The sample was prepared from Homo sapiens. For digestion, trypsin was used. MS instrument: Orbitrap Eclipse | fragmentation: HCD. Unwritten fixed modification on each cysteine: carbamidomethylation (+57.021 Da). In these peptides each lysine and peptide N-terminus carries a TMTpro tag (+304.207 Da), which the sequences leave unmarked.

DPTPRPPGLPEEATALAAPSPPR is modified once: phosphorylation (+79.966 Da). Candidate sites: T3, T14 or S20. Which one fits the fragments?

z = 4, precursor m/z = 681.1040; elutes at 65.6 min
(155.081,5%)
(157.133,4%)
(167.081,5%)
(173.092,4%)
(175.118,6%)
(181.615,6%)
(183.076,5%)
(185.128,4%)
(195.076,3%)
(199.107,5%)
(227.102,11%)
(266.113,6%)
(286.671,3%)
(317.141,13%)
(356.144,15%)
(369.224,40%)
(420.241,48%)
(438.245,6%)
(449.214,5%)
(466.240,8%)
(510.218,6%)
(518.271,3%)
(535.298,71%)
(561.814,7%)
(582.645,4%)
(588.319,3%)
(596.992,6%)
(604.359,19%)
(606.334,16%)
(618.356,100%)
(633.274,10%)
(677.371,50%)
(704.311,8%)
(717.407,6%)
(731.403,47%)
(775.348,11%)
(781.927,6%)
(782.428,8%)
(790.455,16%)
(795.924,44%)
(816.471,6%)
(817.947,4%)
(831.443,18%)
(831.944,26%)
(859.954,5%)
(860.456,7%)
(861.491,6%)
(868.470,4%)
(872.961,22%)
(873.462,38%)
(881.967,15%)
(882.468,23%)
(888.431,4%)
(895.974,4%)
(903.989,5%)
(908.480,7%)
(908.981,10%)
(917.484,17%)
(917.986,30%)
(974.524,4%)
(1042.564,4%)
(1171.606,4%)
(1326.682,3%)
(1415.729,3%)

The site turns out to be S20: DPTPRPPGLPEEATALAAPS[+79.9663]PPR. The ions y5++ at 317.141, b14++ at 881.967 and b15++ at 917.484 fit S20 and not T14. Compatible with b9++ at 618.356, b11++ at 731.403 and b12++ at 795.924: S20. Not compatible: T3.

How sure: 0.99
What each peak is:
| m/z | ion |
|---|---|
| 175.118 | y1 |
| 369.224 | y3 |
| 633.274 | y5 |
| 317.141 | y5++ |
| 704.311 | y6 |
| 775.348 | y7 |
| 888.431 | y8 |
| 420.241 | b1 |
| 561.814 | b8++ |
| 618.356 | b9++ |
| 731.403 | b11++ |
| 795.924 | b12++ |
| 831.443 | b13++ |
| 881.967 | b14++ |
| 917.484 | b15++ |
| 438.245 | y4-H3PO4 |
| 535.298 | y5-H3PO4 |
| 606.334 | y6-H3PO4 |
| 677.371 | y7-H3PO4 |
| 790.455 | y8-H3PO4 |
| 861.491 | y9-H3PO4 |
| 872.961 | b14-H2O++ |
| 908.480 | b15-H2O++ |
| 908.981 | b15-NH3++ |
| 155.081 | PG internal |
| 157.133 | AL-CO internal |
| 173.092 | AT internal |
| 185.128 | AL internal |
| 199.107 | PT internal |
| 227.102 | PE internal |
| 356.144 | PEE internal |
| 831.944 | b13++ isotope |
| 873.462 | b14-H2O++ isotope |
| 882.468 | b14++ isotope |
| 917.986 | b15++ isotope |